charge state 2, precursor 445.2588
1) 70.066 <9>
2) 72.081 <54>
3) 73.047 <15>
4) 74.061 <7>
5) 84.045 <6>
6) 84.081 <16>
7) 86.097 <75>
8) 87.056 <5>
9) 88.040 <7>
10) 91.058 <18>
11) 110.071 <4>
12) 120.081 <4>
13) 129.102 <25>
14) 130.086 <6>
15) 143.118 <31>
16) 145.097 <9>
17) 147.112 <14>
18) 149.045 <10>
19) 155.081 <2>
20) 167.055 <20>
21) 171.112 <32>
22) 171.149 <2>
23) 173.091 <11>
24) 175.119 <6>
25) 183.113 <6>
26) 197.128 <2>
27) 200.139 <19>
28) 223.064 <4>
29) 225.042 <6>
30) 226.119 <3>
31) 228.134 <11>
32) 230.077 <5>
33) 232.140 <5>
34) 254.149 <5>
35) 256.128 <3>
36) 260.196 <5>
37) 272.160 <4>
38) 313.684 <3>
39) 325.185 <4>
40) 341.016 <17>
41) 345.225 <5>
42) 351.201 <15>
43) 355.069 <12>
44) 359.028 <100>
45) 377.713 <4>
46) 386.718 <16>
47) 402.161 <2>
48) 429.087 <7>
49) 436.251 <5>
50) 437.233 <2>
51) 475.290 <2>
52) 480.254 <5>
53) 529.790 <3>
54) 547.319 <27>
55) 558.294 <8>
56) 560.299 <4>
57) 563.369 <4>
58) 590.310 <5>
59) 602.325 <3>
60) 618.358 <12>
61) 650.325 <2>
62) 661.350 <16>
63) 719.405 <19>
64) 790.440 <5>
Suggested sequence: VATATTLGR (99%)
Modified residues: none
Molecular formula: C37H68N12O13
Calculated monoisotopic mass: 888.5029 Da
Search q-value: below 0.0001
Protein: Cystathionine beta-synthase (100115316, A0A7M7GAW2)
Position in protein: 451-459
Organism: Nasonia vitripennis
Peak assignments:
1) 70.066 <9> ?
2) 72.081 <54> imm V
3) 73.047 <15> ?
4) 74.061 <7> imm T
5) 84.045 <6> ?
6) 84.081 <16> ?
7) 86.097 <75> imm L/I
8) 87.056 <5> ?
9) 88.040 <7> ?
10) 91.058 <18> ?
11) 110.071 <4> ?
12) 120.081 <4> ?
13) 129.102 <25> ?
14) 130.086 <6> ?
15) 143.118 <31> a_2+
16) 145.097 <9> int. AT-CO
17) 147.112 <14> ?
18) 149.045 <10> ?
19) 155.081 <2> int. AT-H2O
20) 167.055 <20> ?
21) 171.112 <32> b_2+
22) 171.149 <2> ?
23) 173.091 <11> int. AT
24) 175.119 <6> y_1+
25) 183.113 <6> ?
26) 197.128 <2> ?
27) 200.139 <19> ?
28) 223.064 <4> ?
29) 225.042 <6> ?
30) 226.119 <3> ?
31) 228.134 <11> ?
32) 230.077 <5> ?
33) 232.140 <5> y_2+
34) 254.149 <5> b_3-H2O+
35) 256.128 <3> ?
36) 260.196 <5> ?
37) 272.160 <4> b_3+
38) 313.684 <3> ?
39) 325.185 <4> b_4-H2O+
40) 341.016 <17> ?
41) 345.225 <5> y_3+
42) 351.201 <15> y_7-H2O++
43) 355.069 <12> ?
44) 359.028 <100> ?
45) 377.713 <4> ?
46) 386.718 <16> y_8-H2O++
47) 402.161 <2> ?
48) 429.087 <7> ?
49) 436.251 <5> parent-H2O++
50) 437.233 <2> ?
51) 475.290 <2> ?
52) 480.254 <5> ?
53) 529.790 <3> ?
54) 547.319 <27> y_5+
55) 558.294 <8> ?
56) 560.299 <4> ?
57) 563.369 <4> ?
58) 590.310 <5> ?
59) 602.325 <3> ?
60) 618.358 <12> y_6+
61) 650.325 <2> ?
62) 661.350 <16> ?
63) 719.405 <19> y_7+
64) 790.440 <5> y_8+

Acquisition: Source species: Nasonia vitripennis. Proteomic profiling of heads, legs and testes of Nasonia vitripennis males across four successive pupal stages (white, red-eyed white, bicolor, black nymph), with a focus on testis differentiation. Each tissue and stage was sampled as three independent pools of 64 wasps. Proteins were digested with trypsin. Acquired on Q Exactive HF.